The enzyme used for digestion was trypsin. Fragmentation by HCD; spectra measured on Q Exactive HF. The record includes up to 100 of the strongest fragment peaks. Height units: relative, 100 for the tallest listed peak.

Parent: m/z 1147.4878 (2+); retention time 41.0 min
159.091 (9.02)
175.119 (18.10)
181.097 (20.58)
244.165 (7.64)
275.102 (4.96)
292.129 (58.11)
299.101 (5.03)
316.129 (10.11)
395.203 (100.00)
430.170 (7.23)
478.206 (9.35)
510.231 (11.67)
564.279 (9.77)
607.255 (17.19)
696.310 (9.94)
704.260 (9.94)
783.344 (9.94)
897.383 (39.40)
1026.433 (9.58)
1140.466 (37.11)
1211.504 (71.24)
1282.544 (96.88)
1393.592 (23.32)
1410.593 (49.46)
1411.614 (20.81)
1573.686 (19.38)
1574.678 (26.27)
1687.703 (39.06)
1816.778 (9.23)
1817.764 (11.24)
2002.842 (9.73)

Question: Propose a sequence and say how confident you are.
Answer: YQWENYQAANENSWDGYR
Assignment confidence: almost certain, 99%

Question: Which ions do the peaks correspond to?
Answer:
| m/z | ion |
|---|---|
| 159.091 | Imm-W |
| 175.119 | y_1 |
| 275.102 | b_2-17 |
| 292.129 | b_2 |
| 316.129 | int(WE) |
| 395.203 | y_3 |
| 430.170 | int(WEN) |
| 478.206 | b_3 |
| 510.231 | y_4 |
| 607.255 | b_4 |
| 696.310 | y_5 |
| 704.260 | b_5-17 |
| 783.344 | y_6 |
| 897.383 | y_7 |
| 1026.433 | y_8 |
| 1140.466 | y_9 |
| 1211.504 | y_10 |
| 1282.544 | y_11 |
| 1393.592 | y_12-17 |
| 1410.593 | y_12 |
| 1573.686 | y_13 |
| 1574.678 | y_13 iso1 |
| 1687.703 | y_14 |
| 1816.778 | y_15 |
| 2002.842 | y_16 |